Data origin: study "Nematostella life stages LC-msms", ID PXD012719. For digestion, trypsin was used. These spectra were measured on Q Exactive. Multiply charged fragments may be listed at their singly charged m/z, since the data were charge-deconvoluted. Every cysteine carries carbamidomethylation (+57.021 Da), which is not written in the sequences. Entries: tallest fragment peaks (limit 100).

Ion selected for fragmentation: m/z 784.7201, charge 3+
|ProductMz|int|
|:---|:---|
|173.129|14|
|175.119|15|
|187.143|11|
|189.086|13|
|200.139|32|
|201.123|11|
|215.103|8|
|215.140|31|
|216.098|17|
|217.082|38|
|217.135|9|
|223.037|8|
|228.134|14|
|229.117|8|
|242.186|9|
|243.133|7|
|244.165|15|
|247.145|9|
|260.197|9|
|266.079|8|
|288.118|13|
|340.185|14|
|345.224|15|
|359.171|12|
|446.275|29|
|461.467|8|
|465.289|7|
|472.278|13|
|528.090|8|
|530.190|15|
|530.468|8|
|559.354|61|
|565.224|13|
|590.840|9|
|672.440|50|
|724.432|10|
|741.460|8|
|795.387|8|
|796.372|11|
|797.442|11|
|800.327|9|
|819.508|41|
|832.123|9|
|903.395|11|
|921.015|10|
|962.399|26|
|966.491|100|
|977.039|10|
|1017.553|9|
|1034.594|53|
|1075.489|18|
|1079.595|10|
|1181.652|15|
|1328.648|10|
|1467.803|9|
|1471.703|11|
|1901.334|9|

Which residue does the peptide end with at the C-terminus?
R, that is, arginine.

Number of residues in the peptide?
It has 20 residues.

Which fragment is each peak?
175.119  y1 +R
345.224  y3 +GI
446.275  y4 +T
559.354  y5 +L
672.440  y6 +L
819.508  y7 +F
1034.594  y9 +SQ
217.082  b2 +SE
288.118  b3 +A
565.224  b5 +NY
189.086  a2

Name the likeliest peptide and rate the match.
1. SEANYYLENSFSQFLLTGIR [almost certain]

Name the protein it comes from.
Cadherin 3 (A0A4Y6AD02), residues 3847 to 3866 (other genes whose proteins hold it: 1).

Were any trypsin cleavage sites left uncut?
Zero missed sites.

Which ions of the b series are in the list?
b2, b3 and b5.